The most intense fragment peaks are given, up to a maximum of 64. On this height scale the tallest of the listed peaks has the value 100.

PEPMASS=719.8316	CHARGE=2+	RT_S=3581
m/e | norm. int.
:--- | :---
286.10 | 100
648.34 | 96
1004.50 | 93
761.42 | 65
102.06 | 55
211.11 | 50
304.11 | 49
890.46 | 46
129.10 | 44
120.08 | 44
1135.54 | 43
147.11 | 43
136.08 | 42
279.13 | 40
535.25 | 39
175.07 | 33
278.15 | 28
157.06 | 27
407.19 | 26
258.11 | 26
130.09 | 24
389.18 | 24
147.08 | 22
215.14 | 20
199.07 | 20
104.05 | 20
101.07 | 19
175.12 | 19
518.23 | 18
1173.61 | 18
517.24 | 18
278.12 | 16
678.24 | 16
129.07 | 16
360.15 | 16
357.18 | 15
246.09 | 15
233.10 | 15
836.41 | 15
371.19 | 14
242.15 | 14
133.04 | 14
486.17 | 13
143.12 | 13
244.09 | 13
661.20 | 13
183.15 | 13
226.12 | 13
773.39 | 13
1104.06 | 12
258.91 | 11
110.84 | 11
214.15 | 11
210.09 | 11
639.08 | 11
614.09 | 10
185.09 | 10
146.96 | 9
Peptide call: SSEMNEILQEMK (0.99)
PTMs: none | Formula: C58H99N15O23S2 | Bond coverage: 10 of 11
Fragment assignments:
147.11: y1
278.15: y2
407.19: y3
535.25: y4
648.34: y5
761.42: y6
890.46: y7
1004.50: y8
1135.54: y9
175.07: b2
304.11: b3
678.24: b6
129.10: y1-H2O
130.09: y1-NH3
389.18: y3-H2O
517.24: y4-H2O
518.23: y4-NH3
157.06: b2-H2O
286.10: b3-H2O
147.08: a2
214.15: int. LQ-CO
242.15: int. LQ
244.09: int. NE
246.09: int. MN
258.11: int. QE
357.18: int. NEI
371.19: int. LQE
101.07: immonium Q
102.06: immonium E
104.05: immonium M

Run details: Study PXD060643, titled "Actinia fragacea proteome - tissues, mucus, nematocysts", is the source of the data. The sample under study is from Actinia fragacea. The sample: material: nematocysts; extract: SDT buffer protein extract, trypsin digest. Protease used: trypsin. Instrument: Q Exactive HF.